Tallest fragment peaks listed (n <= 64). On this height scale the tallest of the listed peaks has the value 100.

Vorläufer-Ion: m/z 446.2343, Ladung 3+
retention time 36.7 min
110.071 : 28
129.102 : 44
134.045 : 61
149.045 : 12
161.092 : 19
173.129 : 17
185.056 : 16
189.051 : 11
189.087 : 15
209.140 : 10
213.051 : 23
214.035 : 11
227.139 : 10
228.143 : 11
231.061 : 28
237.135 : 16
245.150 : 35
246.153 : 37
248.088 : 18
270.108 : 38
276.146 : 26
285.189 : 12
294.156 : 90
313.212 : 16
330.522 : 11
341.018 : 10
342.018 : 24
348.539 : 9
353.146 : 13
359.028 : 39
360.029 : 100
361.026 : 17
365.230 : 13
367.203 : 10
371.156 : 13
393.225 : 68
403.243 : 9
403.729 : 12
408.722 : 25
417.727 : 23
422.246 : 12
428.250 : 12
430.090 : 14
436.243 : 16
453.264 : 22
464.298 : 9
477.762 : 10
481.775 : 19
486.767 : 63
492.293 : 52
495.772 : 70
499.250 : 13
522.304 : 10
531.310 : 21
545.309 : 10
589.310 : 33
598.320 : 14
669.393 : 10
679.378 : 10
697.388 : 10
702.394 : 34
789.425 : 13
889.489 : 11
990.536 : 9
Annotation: y1 = 134.045, y2 = 248.088, b3 = 294.156, b4 = 393.225, b5 = 492.293, b9 = 889.489, b10 = 990.536, b10(2+) = 495.772, b11(2+) = 545.309, y2-NH3 = 231.061, b3-H2O = 276.146, b9-H2O(2+) = 436.243, b10-H2O(2+) = 486.767, a2 = 129.102, a4 = 365.230, a5 = 464.298, internal PGD = 270.108, internal PGDT = 371.156, immonium H = 110.071
Suggested sequence: GVHVVKPGDTVND
Probability correct: 99%
PTMs: none; Calculated monoisotopic mass: 1335.6783 Da; Precursor mass error: +2.1 ppm; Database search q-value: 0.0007; Organism: Staphylococcus aureus

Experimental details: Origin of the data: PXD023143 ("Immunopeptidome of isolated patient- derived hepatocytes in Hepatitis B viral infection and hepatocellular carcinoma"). Material from Homo sapiens was analysed. Experimental condition: extract: HLA-I bound peptides (immunoprecipitation). Prep note: protease digestion skipped. Note that the data were acquired on Orbitrap Fusion Lumos with HCD fragmentation.